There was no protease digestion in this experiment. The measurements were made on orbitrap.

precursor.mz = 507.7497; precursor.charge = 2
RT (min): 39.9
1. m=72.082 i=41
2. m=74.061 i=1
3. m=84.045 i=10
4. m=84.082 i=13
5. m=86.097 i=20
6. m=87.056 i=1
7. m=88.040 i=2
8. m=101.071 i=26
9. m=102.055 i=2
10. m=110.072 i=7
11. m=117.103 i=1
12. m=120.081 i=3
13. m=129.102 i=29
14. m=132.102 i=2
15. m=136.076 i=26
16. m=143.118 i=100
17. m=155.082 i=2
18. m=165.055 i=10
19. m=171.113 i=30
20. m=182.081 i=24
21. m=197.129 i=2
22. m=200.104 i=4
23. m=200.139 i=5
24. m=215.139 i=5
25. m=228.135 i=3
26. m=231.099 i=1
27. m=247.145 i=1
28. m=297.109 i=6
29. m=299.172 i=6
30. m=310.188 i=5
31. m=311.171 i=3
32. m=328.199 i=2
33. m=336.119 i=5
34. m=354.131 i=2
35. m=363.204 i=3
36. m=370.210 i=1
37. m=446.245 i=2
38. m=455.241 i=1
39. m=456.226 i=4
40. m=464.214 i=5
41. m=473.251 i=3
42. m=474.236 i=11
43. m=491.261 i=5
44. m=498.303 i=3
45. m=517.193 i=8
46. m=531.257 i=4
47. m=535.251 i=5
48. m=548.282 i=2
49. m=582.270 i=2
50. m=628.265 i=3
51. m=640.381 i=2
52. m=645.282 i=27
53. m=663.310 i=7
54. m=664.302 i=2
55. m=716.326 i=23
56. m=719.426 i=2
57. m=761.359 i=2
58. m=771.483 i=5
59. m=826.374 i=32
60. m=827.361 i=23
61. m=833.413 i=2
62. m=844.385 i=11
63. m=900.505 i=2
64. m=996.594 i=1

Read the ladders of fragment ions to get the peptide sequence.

The precursor at m/z 507.7497 with charge 2+ has a neutral mass of 1013.485 Da.

y series, C-terminal residue first, counted from water plus a proton (19.018):
y1 182.081: +163.063 = Y
y2 297.109: +115.028 = D
y3 354.131: +57.022 = G
y4 517.193: +163.062 = Y
y5 645.282: +128.089 = K
y6 716.326: +71.044 = A
y7 844.385: +128.059 = Q
From: last y ion; to: whole peptide (MH+); difference: 170.11 = possibly A + V, or G + L/I (order not shown)

b ions, from the N-terminus, starting at a proton (1.007):
b2 171.113: +170.106 = possibly A + V, or G + L/I (order not shown)
b3 299.172: +128.059 = Q
b4 370.210: +71.038 = A
b5 498.303: +128.093 = K
b? 833.413: +335.110 = residues not identified by this step
MH+ - H2O - last b ion: 163.07 = Y

These singly charged ions give only part of the sequence: [gap 170.106]QAKYGDY.

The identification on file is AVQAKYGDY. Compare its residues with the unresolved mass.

170.106: AV, 170.106 by calculation
Peptide mass: 1013.482 Da (calculated).

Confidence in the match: firm, 99%
Peak identities: Imm-V = 72.082; Imm-Q-NH3 = 84.045; Imm-K-NH3 = 84.082; Imm-D = 88.040; Imm-Q = 101.071; Imm-Y = 136.076; a_2 = 143.118; b_2 = 171.113; y_1 = 182.081; int QA = 200.104; int AK = 200.139; int VQ = 228.135; y_2 = 297.109; b_3 = 299.172; int QAK = 328.199; y_3-H2O = 336.119; y_3 = 354.131; int AKY = 363.204; b_4 = 370.210; int KYGD = 464.214; int QAKY = 491.261; b_5 = 498.303; y_4 = 517.193; y_5-NH3 = 628.265; y_5 = 645.282; y_6 = 716.326; y_7-H2O = 826.374; y_7-NH3 = 827.361; b_8 = 833.413; y_7 = 844.385